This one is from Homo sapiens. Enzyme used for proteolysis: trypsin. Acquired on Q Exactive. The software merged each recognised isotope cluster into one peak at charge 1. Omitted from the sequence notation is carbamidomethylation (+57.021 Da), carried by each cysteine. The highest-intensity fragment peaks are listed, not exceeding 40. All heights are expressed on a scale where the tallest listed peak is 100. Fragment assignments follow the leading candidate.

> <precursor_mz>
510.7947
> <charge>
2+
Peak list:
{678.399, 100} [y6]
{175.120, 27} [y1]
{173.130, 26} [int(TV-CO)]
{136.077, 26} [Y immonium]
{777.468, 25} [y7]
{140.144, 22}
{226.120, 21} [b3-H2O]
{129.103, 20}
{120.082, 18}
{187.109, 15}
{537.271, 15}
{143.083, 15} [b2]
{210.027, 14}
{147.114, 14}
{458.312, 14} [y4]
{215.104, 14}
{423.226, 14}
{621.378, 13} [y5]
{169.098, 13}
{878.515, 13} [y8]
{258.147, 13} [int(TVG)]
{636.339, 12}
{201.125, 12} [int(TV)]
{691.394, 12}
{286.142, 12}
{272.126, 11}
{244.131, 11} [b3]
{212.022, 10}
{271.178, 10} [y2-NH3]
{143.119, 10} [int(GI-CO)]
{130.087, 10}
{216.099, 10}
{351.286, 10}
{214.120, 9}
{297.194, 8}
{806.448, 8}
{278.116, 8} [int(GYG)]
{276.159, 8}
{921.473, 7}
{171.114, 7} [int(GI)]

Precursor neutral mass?
Multiplying (m/z − 1.00728) by 2 gives a neutral mass of 1019.575 Da.

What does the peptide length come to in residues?
The peptide is 10 residues long.

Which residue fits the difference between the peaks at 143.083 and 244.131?
Difference 101.048, in line with threonine (T) (residue mass 101.048).

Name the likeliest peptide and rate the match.
AATVGYGILR (confidence 0.99)

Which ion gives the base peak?
You are looking at y6 at m/z 678.399, which corresponds to the last 6 residues (GYGILR), charge 1+.